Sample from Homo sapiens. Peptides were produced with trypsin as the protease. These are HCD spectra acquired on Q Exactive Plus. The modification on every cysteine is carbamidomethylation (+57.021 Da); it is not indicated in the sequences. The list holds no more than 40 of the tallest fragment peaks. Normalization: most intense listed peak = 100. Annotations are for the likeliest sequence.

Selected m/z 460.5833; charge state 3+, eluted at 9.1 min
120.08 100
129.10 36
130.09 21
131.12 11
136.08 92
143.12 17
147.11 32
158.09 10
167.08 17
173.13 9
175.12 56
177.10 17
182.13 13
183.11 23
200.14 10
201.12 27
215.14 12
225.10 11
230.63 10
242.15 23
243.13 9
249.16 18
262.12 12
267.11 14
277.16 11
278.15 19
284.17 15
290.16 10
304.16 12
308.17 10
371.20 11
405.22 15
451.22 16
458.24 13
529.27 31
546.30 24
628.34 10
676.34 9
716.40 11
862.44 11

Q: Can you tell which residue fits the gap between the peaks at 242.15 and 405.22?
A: A gap of 163.07 fits tyrosine (Y), residue mass 163.06.

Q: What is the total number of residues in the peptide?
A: 12 residues.

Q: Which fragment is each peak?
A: y(1)-H2O = 129.10, y(1)-NH3 = 130.09, immonium Y = 136.08, y(1) = 147.11, y(3)-H2O++ = 177.10, b(2) = 242.15, y(2) = 284.17, y(3) = 371.20, b(3) = 405.22, y(4) = 458.24, y(5) = 529.27, y(6) = 628.34, y(8) = 862.44

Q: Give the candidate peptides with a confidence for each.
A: IQYLAYVASSHK, probability 99%

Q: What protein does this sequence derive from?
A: Myosin-9 (MYH9, P35579), residues 188 to 199.

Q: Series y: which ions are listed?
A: y1, y2, y3, y4, y5, y6 and y8.